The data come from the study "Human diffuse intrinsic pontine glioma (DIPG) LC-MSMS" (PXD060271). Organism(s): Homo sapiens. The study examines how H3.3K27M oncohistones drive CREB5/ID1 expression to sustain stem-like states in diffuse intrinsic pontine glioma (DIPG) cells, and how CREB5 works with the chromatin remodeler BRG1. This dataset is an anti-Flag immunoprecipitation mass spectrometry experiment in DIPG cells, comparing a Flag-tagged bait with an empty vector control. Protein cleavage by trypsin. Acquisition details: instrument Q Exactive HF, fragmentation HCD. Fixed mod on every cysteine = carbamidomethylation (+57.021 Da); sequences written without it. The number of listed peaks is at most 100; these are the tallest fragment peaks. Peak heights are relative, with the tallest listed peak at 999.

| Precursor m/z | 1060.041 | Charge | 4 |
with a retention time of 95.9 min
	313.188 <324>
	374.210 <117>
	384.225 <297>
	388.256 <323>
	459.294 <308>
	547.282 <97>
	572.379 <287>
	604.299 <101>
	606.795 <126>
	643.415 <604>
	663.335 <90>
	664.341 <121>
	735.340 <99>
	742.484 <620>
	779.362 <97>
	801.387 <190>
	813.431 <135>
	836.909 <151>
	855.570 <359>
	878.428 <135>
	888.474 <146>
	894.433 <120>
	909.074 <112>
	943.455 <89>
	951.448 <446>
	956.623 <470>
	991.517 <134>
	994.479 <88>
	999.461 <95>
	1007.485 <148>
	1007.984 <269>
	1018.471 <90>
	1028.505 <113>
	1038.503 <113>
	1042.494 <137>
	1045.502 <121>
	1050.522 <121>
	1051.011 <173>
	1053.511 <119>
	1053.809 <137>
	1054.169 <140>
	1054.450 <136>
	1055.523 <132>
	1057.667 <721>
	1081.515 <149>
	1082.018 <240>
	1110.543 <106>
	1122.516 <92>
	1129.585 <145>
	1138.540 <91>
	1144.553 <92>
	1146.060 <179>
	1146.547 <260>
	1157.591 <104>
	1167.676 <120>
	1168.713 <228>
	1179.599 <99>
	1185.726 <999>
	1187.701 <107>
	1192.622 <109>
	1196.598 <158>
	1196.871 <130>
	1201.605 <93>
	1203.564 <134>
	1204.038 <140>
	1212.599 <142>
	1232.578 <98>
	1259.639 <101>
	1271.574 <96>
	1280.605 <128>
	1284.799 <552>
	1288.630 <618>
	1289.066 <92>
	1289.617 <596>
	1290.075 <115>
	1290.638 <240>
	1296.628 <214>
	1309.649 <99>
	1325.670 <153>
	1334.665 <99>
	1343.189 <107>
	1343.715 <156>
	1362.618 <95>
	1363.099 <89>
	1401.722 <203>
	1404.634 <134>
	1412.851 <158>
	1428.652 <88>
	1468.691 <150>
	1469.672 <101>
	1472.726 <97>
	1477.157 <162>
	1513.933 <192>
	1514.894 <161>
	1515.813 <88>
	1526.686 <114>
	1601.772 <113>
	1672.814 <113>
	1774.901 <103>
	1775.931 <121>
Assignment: AIQAYGMKPHDIFEANDLFEN(deam)GNM(ox)TQVQTTLVALAGLAK (80%); AIQAYGMKPHDIFEANDLFENGN(deam)M(ox)TQVQTTLVALAGLAK (5%); none of these (15%)
From protein: Calponin-3 (CNN3, Q15417)
Position in protein: 92-130
Taxon: Homo sapiens
Assigned peaks (top candidate): 388.256 -> y4; 459.294 -> y5; 572.379 -> y6; 643.415 -> y7; 742.484 -> y8; 855.570 -> y9; 956.623 -> y10; 1057.667 -> y11; 1185.726 -> y12; 1284.799 -> y13; 1412.851 -> y14; 313.188 -> b3; 384.225 -> b4; 547.282 -> b5; 604.299 -> b6; 735.340 -> b7; 1212.599 -> b11; 606.795 -> b11(2+); 1325.670 -> b12; 663.335 -> b12(2+); 1472.726 -> b13; 1601.772 -> b14; 801.387 -> b14(2+); 1672.814 -> b15; 836.909 -> b15(2+); 951.448 -> b17(2+); 1007.984 -> b18(2+); 1081.515 -> b19(2+); 1146.060 -> b20(2+); 1203.564 -> b21(2+); 1289.066 -> b23(2+); 1362.618 -> b24(2+); 1477.157 -> b26(2+); 1526.686 -> b27(2+); 1168.713 -> y12-17; 1309.649 -> y25-18(2+); 943.455 -> b9-17; 999.461 -> b18-17(2+); 1404.634 -> b25-17(2+); 1055.523 -> precursor-18(4+); 1082.018 -> b19(2+) isotope